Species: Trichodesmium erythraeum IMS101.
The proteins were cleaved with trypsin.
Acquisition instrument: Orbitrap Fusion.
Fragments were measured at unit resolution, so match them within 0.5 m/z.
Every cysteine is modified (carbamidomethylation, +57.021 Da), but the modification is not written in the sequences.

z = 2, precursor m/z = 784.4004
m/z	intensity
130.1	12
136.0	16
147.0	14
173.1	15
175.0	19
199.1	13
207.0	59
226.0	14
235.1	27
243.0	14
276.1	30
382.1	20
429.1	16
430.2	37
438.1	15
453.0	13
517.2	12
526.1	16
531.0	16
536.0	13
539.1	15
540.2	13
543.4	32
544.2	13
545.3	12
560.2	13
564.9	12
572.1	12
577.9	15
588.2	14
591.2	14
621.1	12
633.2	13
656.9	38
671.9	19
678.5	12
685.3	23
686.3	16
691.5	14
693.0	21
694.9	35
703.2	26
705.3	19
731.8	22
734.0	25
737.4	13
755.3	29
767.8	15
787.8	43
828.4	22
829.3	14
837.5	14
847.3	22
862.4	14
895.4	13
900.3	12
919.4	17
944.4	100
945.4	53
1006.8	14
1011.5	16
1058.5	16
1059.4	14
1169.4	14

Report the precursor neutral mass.
1566.786 Da, found by subtracting 1.00728 from the m/z and multiplying the difference by 2.

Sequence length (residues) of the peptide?
Length: 14 residues.

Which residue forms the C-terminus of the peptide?
It is lysine (K).

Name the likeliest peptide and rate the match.
1) SFFQNPGSCLGLLK	99%

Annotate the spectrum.
944.4 y9; 207.0 a2; 945.4 y9 isotope; 430.2 y4; 543.4 y5; 235.1 b2; 703.2 b6-H2O or y6; 685.3 y6-H2O; 847.3 b8-H2O or y8; 382.1 b3; 1058.5 y10; 147.0 y1; 544.2 y5 isotope